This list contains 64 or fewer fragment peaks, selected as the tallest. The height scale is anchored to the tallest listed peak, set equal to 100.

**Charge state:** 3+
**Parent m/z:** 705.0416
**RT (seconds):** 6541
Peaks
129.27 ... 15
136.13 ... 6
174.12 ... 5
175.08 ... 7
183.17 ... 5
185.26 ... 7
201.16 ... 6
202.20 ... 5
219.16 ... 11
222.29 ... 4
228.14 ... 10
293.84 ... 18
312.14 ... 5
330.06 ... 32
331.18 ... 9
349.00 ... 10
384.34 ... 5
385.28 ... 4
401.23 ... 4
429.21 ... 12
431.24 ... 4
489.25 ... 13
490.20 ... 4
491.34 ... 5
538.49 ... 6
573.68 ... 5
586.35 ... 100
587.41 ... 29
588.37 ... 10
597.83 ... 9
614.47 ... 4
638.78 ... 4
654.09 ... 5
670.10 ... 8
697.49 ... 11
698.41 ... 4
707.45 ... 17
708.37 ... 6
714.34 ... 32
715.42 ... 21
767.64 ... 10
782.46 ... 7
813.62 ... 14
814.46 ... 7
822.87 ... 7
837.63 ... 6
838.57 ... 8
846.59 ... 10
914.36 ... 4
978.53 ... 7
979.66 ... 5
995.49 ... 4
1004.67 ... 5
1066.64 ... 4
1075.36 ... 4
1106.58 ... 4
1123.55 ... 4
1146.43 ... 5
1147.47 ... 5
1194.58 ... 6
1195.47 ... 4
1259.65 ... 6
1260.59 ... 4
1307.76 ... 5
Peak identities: no ion series assigned
Best match: no peptide assigned
Precursor neutral mass: 2112.103 Da

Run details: The biological material was derived from Homo sapiens. The study asks whether the two splice isoforms of CDC42, the ubiquitous (CDC42u) and the brain isoform (CDC42b), bind different partners. GFP-tagged constitutively active forms of each isoform, and a GFP-only control, were expressed in HEK cells and pulled down with GFP-Trap beads. Co-precipitated proteins were identified by LC-MS/MS with 4 replicates per condition. Sample conditions: strain: HEK; material: cell lysate; extract: GFP-Trap immunoprecipitation, on-bead trypsin/LysC digest; time: 2 days after transfection. Protein digestion was performed with trypsin. Note that the data were acquired on Orbitrap Fusion with HCD fragmentation. Fragments were measured at unit resolution, so match them within 0.5 m/z.